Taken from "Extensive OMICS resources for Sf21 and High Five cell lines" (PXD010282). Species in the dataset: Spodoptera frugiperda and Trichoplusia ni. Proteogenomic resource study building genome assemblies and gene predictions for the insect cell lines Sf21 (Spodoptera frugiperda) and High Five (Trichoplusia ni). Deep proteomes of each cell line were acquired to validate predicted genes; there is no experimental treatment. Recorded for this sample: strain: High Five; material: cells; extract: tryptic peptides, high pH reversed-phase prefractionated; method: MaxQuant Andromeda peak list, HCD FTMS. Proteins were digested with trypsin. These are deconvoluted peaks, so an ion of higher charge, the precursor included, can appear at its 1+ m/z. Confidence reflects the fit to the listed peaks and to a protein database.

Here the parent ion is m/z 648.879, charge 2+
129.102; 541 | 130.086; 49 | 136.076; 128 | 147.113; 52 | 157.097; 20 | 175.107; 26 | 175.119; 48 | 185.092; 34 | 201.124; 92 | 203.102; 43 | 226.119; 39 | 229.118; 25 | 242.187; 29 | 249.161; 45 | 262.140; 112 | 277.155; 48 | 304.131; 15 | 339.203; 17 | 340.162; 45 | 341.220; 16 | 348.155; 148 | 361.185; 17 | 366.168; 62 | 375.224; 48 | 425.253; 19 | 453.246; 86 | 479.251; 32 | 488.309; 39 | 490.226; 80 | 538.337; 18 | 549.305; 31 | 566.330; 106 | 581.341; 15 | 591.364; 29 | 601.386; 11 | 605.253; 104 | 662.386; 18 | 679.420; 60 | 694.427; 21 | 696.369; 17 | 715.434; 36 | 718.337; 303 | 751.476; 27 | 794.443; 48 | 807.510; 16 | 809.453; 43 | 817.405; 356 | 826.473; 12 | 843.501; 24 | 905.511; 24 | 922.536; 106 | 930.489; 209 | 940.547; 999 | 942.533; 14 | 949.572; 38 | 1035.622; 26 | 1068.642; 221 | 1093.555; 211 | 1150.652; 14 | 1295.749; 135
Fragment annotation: y1 +K 147.11, y2 +D 262.14, y3 +I 375.22, y4 +L 488.31, y5 +L 601.39, y6 +N 715.43, y7 +Q 843.50, y8 +P 940.55, y9 +K 1068.64, y10++ +L 591.36, b2 +DL 229.12, b6 696.37, b7 +L 809.45, b8 +L 922.54, b9 +I 1035.62, b10 +D 1150.65, y1-H2O 129.10, y1-NH3 130.09, y7-NH3 826.47, b3-H2O 339.20, b8-NH3 905.51, a2 201.12, PQN internal 340.16, NLL internal 341.22, PQNL internal 453.25, PQNLL internal 566.33
Peptide: DLKPQNLLIDK
Assignment confidence: firm, 99%
Mods: none | Calculated mass: 1295.7449 Da | Share of listed intensity explained: 53% | Cleavages seen: 10 of 10 | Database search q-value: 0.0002 | Order not fixed by the main ion series: none